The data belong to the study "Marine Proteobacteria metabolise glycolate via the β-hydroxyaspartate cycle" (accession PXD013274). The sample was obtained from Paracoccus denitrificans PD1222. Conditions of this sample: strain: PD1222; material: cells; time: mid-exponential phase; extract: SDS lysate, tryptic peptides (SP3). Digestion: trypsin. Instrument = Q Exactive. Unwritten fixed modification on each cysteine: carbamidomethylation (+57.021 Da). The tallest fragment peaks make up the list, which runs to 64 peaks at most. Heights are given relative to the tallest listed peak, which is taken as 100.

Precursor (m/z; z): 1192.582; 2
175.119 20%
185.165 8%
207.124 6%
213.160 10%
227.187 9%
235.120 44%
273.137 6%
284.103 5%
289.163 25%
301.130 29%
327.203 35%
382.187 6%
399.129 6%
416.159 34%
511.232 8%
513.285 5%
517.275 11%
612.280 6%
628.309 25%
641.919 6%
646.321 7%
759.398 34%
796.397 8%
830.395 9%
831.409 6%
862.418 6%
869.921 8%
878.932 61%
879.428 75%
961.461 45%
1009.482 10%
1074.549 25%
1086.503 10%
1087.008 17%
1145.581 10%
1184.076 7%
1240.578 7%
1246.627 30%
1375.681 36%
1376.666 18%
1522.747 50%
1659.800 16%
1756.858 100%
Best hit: LVNWDPHFETAISDLEVENR
ID confidence: 0.99
Next best: -
Mods: none; Formula: C106H158N28O35; Monoisotopic mass: 2383.1444 Da; Intensity explained: 93%; Backbone bonds with an ion: 16 of 19; Protein match: Valine--tRNA ligase (valS, A1B4H8); Location: 186-205; Taxon: Paracoccus denitrificans; Neutral mass: 2383.149 Da
Peak assignments:
175.119 20% <y1>
185.165 8% <a2>
207.124 6% <int PH-28>
213.160 10% <b2>
227.187 9% <?>
235.120 44% <int PH>
273.137 6% <int NW-28>
284.103 5% <?>
289.163 25% <y2>
301.130 29% <int NW>
327.203 35% <b3>
382.187 6% <int PHF>
399.129 6% <?>
416.159 34% <int NWD>
511.232 8% <int PHFE>
513.285 5% <b4>
517.275 11% <y4>
612.280 6% <int PHFET>
628.309 25% <b5>
641.919 6% <?>
646.321 7% <y5>
759.398 34% <y6>
796.397 8% <?>
830.395 9% <y14(2+)>
831.409 6% <?>
862.418 6% <b7>
869.921 8% <b15(2+)>
878.932 61% <y15(2+)>
879.428 75% <y15(2+) M+1>
961.461 45% <y8>
1009.482 10% <b8>
1074.549 25% <y9>
1086.503 10% <y18(2+)>
1087.008 17% <y18(2+) M+1>
1145.581 10% <y10>
1184.076 7% <parent-17(2+)>
1240.578 7% <?>
1246.627 30% <y11>
1375.681 36% <y12>
1376.666 18% <?>
1522.747 50% <y13>
1659.800 16% <y14>
1756.858 100% <y15>